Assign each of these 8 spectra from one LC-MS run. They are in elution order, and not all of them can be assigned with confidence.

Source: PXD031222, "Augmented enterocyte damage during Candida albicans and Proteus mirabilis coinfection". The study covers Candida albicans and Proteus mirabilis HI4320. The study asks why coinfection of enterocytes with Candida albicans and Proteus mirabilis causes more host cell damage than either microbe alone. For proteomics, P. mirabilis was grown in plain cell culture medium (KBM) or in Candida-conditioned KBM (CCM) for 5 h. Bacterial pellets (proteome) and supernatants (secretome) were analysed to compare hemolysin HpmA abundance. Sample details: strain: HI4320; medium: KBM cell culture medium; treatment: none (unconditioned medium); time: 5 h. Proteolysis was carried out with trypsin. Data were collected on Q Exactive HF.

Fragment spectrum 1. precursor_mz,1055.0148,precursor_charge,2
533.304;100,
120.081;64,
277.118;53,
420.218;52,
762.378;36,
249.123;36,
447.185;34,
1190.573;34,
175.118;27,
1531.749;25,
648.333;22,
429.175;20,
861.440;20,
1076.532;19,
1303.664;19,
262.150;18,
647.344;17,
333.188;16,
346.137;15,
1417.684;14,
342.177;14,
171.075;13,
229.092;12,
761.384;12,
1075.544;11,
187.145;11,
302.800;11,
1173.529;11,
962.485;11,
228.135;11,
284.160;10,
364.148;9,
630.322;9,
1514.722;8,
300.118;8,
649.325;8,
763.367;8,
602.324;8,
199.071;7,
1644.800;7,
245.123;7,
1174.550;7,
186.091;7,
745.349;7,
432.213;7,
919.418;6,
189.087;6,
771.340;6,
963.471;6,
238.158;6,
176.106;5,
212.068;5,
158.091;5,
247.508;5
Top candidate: FESTINNLNNTVN(+0.98)NLSASR 0.55; FESTINNLNNTVNN(+0.98)LSASR 0.45
Same sequence; the site is what is uncertain.
Interpreted peaks (best match): 120.081 (imm(F)) | 158.091 (y1-NH3) | 171.075 (internal ST-H2O) | 175.118 (y1) | 189.087 (internal ST) | 228.135 (internal IN) | 229.092 (internal NN) | 245.123 (y2-NH3) | 249.123 (a2) | 262.150 (y2) | 277.118 (b2) | 333.188 (y3) | 342.177 (internal INN) | 346.137 (b3-H2O) | 364.148 (b3) | 420.218 (y4) | 447.185 (b4-H2O) | 533.304 (y5) | 630.322 (y6-NH3) | 647.344 (y6) | 745.349 (y7-NH3) | 762.378 (y7) | 861.440 (y8) | 962.485 (y9) | 1076.532 (y10) | 1173.529 (y11-NH3) | 1190.573 (y11) | 1303.664 (y12) | 1417.684 (y13) | 1514.722 (y14-NH3) | 1531.749 (y14) | 1644.800 (y15)

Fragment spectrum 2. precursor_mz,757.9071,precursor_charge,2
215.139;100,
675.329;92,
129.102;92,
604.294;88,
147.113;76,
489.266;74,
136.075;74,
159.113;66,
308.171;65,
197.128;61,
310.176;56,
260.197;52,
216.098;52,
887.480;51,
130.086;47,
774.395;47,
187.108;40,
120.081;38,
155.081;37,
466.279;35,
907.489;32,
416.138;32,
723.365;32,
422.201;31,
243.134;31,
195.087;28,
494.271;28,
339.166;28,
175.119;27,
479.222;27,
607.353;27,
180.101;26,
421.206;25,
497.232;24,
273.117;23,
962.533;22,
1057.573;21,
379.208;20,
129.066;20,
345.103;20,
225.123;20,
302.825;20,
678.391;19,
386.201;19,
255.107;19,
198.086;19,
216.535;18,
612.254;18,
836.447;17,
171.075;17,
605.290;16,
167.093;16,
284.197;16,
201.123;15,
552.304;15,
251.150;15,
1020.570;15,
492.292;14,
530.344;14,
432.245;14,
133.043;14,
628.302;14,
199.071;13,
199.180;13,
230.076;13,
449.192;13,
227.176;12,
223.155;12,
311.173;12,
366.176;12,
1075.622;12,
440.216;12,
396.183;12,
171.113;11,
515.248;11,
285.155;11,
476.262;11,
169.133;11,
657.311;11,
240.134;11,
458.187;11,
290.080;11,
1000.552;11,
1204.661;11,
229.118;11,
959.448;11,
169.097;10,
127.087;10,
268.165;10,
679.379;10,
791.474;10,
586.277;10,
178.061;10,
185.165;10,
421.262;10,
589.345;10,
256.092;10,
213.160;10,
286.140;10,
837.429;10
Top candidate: EINTGILVAN(+0.98)GGDLK 0.99
Interpreted peaks: 129.102 (y1-H2O) | 130.086 (y1-NH3) | 147.113 (y1) | 215.139 (a2) | 225.123 (b2-H2O) | 230.076 (internal N(+0.98)GG) | 243.134 (b2) | 255.107 (internal NTG-H2O) | 260.197 (y2) | 273.117 (internal NTG) | 284.197 (internal GIL) | 286.140 (internal VAN(+0.98)) | 339.166 (b3-H2O) | 345.103 (internal N(+0.98)GGD) | 386.201 (internal INTG) | 432.245 (y4) | 440.216 (b4-H2O) | 489.266 (y5) | 497.232 (b5-H2O) | 515.248 (b5) | 586.277 (y6-H2O) | 604.294 (y6) | 657.311 (y7-H2O) | 675.329 (y7) | 774.395 (y8) | 887.480 (y9) | 1057.573 (y11)

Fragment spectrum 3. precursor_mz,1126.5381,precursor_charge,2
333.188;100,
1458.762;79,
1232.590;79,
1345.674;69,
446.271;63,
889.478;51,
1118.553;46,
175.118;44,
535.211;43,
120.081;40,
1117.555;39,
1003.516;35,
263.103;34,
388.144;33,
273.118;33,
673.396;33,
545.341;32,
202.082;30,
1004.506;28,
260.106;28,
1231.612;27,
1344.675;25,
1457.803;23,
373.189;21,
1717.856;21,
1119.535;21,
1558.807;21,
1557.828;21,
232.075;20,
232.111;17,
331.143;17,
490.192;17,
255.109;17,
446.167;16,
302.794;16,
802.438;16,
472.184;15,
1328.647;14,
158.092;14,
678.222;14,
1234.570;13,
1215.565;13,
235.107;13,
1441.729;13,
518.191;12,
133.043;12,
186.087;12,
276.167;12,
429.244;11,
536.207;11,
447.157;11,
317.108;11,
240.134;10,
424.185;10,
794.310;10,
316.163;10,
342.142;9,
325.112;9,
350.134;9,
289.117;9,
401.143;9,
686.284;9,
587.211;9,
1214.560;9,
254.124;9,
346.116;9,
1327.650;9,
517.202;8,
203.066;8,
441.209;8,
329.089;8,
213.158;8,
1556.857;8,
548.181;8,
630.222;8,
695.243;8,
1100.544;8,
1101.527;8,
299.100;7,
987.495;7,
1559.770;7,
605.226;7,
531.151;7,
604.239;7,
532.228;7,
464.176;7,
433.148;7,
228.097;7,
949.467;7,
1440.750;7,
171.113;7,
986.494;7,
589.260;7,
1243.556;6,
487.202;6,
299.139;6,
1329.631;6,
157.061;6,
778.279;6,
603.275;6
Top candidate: FDSNAC(+57.02)VLLN(+0.98)NNSEQVIGTR 0.45; FDSNAC(+57.02)VLLNN(+0.98)NSEQVIGTR 0.40; FDSNAC(+57.02)VLLNNN(+0.98)SEQVIGTR 0.10
Same sequence; the site is what is uncertain.
Interpreted peaks (best match): 120.081 (imm(F)) | 133.043 (imm(C(cam))) | 158.092 (y1-NH3) | 171.113 (internal IG) | 175.118 (y1) | 186.087 (internal NA) | 202.082 (internal SN) | 203.066 (internal DS) | 213.158 (internal VL) | 232.075 (internal AC(+57.02)) | 232.111 (internal C(+57.02)V-CO) | 235.107 (a2) | 255.109 (internal SNA-H2O) | 260.106 (internal C(+57.02)V) | 263.103 (b2) | 273.118 (internal SNA) | 276.167 (y2) | 299.100 (internal DSN-H2O) | 316.163 (y3-NH3) | 317.108 (internal DSN) | 331.143 (internal AC(+57.02)V) | 333.188 (y3) | 346.116 (internal NAC(+57.02)) | 350.134 (b3) | 373.189 (internal C(+57.02)VL) | 388.144 (internal DSNA) | 429.244 (y4-NH3) | 433.148 (internal SNAC(+57.02)) | 446.167 (b4-H2O) | 446.271 (y4) | 447.157 (b4-NH3) | 464.176 (b4) | 517.202 (b5-H2O) | 518.191 (b5-NH3) | 535.211 (b5) | 545.341 (y5) | 673.396 (y6) | 678.222 (b6-NH3) | 695.243 (b6) | 794.310 (b7) | 802.438 (y7) | 889.478 (y8) | 986.494 (y9-NH3) | 987.495 (y9-NH3+i) | 1003.516 (y9) | 1100.544 (y10-NH3) | 1117.555 (y10) | 1118.553 (y10+i) | 1214.560 (y11-H2O) | 1215.565 (y11-NH3) | 1232.590 (y11) | 1327.650 (y12-H2O) | 1328.647 (y12-NH3) | 1345.674 (y12) | 1440.750 (y13-H2O) | 1441.729 (y13-NH3) | 1458.762 (y13) | 1557.828 (y14) | 1717.856 (y15)

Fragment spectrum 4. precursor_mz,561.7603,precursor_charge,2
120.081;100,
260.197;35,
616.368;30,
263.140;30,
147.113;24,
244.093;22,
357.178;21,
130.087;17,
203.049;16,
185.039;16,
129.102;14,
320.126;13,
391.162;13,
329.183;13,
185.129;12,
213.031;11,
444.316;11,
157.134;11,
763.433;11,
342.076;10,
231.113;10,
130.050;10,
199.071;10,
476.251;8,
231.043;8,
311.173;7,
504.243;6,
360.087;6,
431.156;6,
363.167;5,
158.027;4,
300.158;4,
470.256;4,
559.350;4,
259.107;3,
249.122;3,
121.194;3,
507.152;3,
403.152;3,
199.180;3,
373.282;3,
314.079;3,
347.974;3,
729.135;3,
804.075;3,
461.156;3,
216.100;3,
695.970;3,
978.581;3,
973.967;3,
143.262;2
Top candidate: C(+39.99)SEFGDAIIK 0.75; none of these 0.25
Interpreted peaks: 120.081 (imm(F)) | 129.102 (y1-H2O) | 130.087 (y1-NH3) | 147.113 (y1) | 157.134 (internal AI-CO) | 185.129 (internal AI) | 203.049 (a2) | 213.031 (b2-H2O) | 231.043 (b2) | 244.093 (internal GDA) | 260.197 (y2) | 300.158 (internal DAI) | 320.126 (internal FGD) | 342.076 (b3-H2O) | 357.178 (internal GDAI) | 360.087 (b3) | 373.282 (y3) | 391.162 (internal FGDA) | 444.316 (y4) | 507.152 (b4) | 559.350 (y5) | 616.368 (y6) | 763.433 (y7)

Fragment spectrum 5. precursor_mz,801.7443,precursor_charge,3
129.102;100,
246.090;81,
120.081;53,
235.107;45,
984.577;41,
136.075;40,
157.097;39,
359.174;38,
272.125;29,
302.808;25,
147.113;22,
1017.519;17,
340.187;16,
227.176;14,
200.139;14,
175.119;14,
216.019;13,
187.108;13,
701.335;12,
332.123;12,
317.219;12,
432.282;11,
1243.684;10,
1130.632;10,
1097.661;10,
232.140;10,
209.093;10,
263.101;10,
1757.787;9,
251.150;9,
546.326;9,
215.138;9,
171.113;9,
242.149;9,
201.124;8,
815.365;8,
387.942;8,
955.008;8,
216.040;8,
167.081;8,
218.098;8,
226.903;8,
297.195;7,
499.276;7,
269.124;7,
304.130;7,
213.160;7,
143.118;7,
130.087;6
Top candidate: GVDFSVN(+0.98)GYTQHLPELVNATLK 0.85; GVDFSVNGYTQ(+0.98)HLPELVNATLK 0.05
Interpreted peaks (best match): 120.081 (imm(F)) | 129.102 (a2) | 130.087 (y1-NH3) | 136.075 (imm(Y)) | 147.113 (y1) | 157.097 (b2) | 187.108 (internal SV) | 213.160 (internal LV) | 215.138 (internal TL) | 235.107 (internal FS) | 251.150 (internal HL) | 263.101 (internal DF) | 272.125 (b3) | 340.187 (internal LPE) | 432.282 (y4) | 546.326 (y5) | 984.577 (y9) | 1097.661 (y10)

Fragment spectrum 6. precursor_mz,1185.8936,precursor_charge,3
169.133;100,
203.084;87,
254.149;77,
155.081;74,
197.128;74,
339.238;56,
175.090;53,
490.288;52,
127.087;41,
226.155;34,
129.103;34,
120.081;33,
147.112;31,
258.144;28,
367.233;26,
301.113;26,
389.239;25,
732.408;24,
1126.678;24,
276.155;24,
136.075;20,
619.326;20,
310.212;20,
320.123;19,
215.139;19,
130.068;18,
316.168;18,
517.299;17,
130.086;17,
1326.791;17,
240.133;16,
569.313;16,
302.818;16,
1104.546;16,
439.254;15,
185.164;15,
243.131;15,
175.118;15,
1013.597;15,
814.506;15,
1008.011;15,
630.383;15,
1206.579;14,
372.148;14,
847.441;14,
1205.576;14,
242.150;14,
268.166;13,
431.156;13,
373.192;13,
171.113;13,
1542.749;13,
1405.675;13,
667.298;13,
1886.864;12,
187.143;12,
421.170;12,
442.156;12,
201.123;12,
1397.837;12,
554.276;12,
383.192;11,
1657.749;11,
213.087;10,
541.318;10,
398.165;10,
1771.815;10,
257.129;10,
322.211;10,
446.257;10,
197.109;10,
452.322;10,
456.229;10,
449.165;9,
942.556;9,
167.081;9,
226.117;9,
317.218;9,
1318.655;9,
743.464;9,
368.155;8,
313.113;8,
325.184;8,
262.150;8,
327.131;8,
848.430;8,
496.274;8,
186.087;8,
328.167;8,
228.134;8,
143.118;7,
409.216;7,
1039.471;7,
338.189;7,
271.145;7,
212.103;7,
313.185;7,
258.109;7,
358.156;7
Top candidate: MAIGPVIEN(+0.98)GFYYDVDLDHSLTQEDLETLEK 0.90
Interpreted peaks: 120.081 (imm(F)) | 129.103 (y1-H2O) | 130.068 (y2-NH3^2) | 130.086 (y1-NH3) | 136.075 (imm(Y)) | 147.112 (y1) | 175.090 (a2) | 203.084 (b2) | 242.150 (internal AIG) | 254.149 (internal GPV) | 258.144 (y2-H2O) | 268.166 (internal IGP) | 276.155 (y2) | 310.212 (internal PVI) | 316.168 (b3) | 320.123 (internal N(+0.98)GF) | 367.233 (internal IGPV) | 373.192 (b4) | 389.239 (y3) | 439.254 (internal PVIE) | 442.156 (internal YYD) | 449.165 (internal EN(+0.98)GF) | 490.288 (y4) | 541.318 (a6) | 569.313 (b6) | 619.326 (y5) | 732.408 (y6) | 847.441 (y7) | 1104.546 (y9) | 1205.576 (y10) | 1206.579 (y10+i) | 1318.655 (y11) | 1542.749 (y13)

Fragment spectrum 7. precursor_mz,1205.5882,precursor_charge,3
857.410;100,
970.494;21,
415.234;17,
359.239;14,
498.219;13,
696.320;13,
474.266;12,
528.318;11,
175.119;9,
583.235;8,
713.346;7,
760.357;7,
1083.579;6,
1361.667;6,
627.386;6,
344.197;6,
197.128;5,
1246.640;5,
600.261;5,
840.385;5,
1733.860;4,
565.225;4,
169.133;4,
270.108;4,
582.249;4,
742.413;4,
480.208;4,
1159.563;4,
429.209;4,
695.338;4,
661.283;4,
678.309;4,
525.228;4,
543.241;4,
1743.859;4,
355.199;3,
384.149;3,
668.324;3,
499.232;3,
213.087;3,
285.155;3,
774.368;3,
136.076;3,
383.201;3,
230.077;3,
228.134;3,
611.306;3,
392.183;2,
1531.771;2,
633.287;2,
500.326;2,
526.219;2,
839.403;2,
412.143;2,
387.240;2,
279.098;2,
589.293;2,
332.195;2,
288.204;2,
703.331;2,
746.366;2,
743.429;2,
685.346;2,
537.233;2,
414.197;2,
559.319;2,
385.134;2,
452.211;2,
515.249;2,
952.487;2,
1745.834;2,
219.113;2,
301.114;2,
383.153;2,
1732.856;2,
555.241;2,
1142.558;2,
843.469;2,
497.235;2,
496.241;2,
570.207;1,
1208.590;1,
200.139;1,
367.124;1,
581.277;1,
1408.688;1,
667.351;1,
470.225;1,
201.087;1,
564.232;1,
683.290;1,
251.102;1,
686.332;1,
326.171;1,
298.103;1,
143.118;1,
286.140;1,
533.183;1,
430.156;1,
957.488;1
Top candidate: EAN(+0.98)NLGIPVFAIVDTNSDPDGIDYIIPGNDDAIR 0.80; EANN(+0.98)LGIPVFAIVDTNSDPDGIDYIIPGNDDAIR 0.20
Same sequence; the site is what is uncertain.
Interpreted peaks (best match): 136.076 (imm(Y)) | 169.133 (internal PV-CO) | 175.119 (y1) | 197.128 (internal PV) | 200.139 (internal NL-CO) | 201.087 (b2) | 213.087 (internal DP) | 219.113 (internal FA) | 228.134 (internal NL) | 230.077 (internal N(+0.98)N) | 251.102 (internal DY-CO) | 270.108 (internal PDG) | 279.098 (internal DY) | 285.155 (internal NLG) | 286.140 (internal DGI) | 288.204 (y2) | 298.103 (b3-H2O) | 301.114 (internal AN(+0.98)N) | 332.195 (internal FAI) | 344.197 (internal PVF) | 359.239 (y3) | 384.149 (internal PGND) | 385.134 (internal DPDG) | 392.183 (internal IDY) | 412.143 (b4-H2O) | 414.197 (internal AN(+0.98)NL) | 415.234 (internal PVFA) | 429.209 (y8^2) | 430.156 (b4) | 474.266 (y4) | 498.219 (internal PDGID) | 515.249 (a5) | 525.228 (b5-H2O) | 528.318 (internal PVFAI) | 543.241 (b5) | 582.249 (b6-H2O) | 583.235 (b6-NH3) | 589.293 (y5) | 600.261 (b6) | 627.386 (internal PVFAIV) | 661.283 (internal PDGIDY) | 685.346 (a7) | 695.338 (b7-H2O) | 696.320 (b7-NH3) | 703.331 (y6) | 713.346 (b7) | 760.357 (y7) | 839.403 (y8-H2O) | 840.385 (y8-NH3) | 857.410 (y8) | 952.487 (y9-H2O) | 970.494 (y9) | 1083.579 (y10) | 1246.640 (y11) | 1361.667 (y12) | 1531.771 (y14) | 1743.859 (y16)

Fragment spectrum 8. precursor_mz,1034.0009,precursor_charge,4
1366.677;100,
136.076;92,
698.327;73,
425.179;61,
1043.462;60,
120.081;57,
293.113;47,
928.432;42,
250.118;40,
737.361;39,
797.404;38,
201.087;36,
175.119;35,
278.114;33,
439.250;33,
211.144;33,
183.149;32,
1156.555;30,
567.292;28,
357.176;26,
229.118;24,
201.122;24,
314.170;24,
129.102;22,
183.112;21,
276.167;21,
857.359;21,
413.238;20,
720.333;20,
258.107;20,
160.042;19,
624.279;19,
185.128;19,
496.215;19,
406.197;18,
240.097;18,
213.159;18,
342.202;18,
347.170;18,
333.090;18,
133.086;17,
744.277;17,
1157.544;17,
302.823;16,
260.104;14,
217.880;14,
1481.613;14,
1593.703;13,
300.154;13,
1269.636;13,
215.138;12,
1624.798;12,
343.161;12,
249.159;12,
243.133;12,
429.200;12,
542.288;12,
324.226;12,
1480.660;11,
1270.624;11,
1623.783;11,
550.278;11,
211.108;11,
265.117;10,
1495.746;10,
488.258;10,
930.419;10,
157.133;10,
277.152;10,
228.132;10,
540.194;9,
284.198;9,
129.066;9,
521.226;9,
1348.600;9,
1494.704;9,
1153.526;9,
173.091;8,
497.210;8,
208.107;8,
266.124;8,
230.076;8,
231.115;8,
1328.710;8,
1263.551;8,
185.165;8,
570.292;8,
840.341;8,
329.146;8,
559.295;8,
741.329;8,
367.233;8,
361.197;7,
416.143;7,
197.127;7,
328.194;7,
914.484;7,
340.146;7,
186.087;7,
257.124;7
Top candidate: NYFAQLN(+0.98)GQDVNDLYELVLAEVEQPLLDMVMQYTR 0.60; NYFAQLNGQDVN(+0.98)DLYELVLAEVEQPLLDMVMQYTR 0.25; NYFAQLNGQ(+0.98)DVNDLYELVLAEVEQPLLDMVMQYTR 0.05
Interpreted peaks (best match): 120.081 (imm(F)) | 136.076 (imm(Y)) | 157.133 (internal LA-CO) | 173.091 (internal AE-CO) | 175.119 (y1) | 183.149 (internal PL-CO) | 185.128 (internal LA) | 185.165 (internal LV-CO) | 186.087 (internal GQ) | 201.087 (internal AE) | 201.122 (internal LN(+0.98)-CO) | 211.144 (internal PL) | 213.159 (internal LV) | 215.138 (internal EL-CO) | 229.118 (internal LN(+0.98)) | 230.076 (internal ND) | 231.115 (internal MV) | 240.097 (internal EQ-H2O) | 243.133 (internal EL) | 249.159 (internal LY-CO) | 250.118 (a2) | 258.107 (internal EQ) | 260.104 (b2-H2O) | 265.117 (internal YT) | 276.167 (y2) | 277.152 (internal LY) | 278.114 (b2) | 284.198 (internal VLA) | 293.113 (internal YE) | 300.154 (internal AEV) | 314.170 (internal LAE) | 324.226 (internal PLL) | 329.146 (internal DVN) | 342.202 (internal ELV) | 343.161 (internal QDV) | 347.170 (internal FAQ) | 357.176 (internal QLN(+0.98)) | 406.197 (internal LYE) | 413.238 (internal VLAE) | 416.143 (internal N(+0.98)GQD) | 425.179 (b3) | 429.200 (internal AEVE) | 496.215 (b4) | 521.226 (internal DLYE) | 567.292 (y4) | 570.292 (internal PLLDM) | 624.279 (b5) | 698.327 (y5) | 720.333 (b6-NH3) | 737.361 (b6) | 797.404 (y6) | 928.432 (y7) | 1043.462 (y8) | 1156.555 (y9) | 1269.636 (y10) | 1270.624 (y21^2) | 1348.600 (b12-NH3) | 1366.677 (y11) | 1480.660 (b13) | 1593.703 (b14) | 1623.783 (y13) | 1624.798 (y13+i)